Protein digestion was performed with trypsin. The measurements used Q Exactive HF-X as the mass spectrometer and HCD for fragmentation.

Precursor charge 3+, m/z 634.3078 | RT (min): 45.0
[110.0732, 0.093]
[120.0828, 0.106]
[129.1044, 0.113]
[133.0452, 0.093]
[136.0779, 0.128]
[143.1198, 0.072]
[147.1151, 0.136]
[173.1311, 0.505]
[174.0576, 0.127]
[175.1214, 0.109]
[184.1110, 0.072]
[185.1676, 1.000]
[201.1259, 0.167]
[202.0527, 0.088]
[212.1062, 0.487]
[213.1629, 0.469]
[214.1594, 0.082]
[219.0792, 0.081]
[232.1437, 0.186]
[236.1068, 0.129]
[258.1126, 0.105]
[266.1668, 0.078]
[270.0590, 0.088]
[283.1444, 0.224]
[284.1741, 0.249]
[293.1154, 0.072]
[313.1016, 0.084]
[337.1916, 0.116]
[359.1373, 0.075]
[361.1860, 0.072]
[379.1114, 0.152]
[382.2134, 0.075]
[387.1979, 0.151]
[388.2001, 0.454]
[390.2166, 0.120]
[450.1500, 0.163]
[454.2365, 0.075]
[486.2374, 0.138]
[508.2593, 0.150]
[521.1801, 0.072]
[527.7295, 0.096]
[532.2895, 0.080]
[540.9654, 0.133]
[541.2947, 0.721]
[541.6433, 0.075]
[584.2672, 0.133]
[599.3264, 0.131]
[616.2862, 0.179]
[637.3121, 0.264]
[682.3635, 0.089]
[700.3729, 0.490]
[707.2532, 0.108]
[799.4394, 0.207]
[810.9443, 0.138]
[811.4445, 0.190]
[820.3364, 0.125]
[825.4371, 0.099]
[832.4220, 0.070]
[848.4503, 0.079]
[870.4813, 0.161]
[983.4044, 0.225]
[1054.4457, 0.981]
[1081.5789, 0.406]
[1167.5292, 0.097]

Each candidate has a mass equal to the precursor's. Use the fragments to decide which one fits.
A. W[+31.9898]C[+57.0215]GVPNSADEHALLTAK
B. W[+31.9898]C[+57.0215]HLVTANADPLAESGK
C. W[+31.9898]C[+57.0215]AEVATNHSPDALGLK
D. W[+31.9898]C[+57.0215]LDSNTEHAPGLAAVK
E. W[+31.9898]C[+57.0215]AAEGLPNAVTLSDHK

The answer is E. Matched b and y ions stand at 2 for A, 2 for B, 3 for C, 2 for D and 13 for E.

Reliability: fairly high
Peak annotations: immonium H = 110.0732, y1-H2O+ = 129.1044, immonium C(cam) = 133.0452, y1+ = 147.1151, int(AEG) = 258.1126, y2-H2O+ = 266.1668, int(PNA) = 283.1444, y2+ = 284.1741, b2+ = 379.1114, int(GLPN) = 382.2134, b3+ = 450.1500, y4+ = 486.2374, y10-H2O++ = 532.2895, y10++ = 541.2947, y5+ = 599.3264, y6-H2O+ = 682.3635, y6+ = 700.3729, b6+ = 707.2532, y7+ = 799.4394, b7+ = 820.3364, y8+ = 870.4813, y10+ = 1081.5789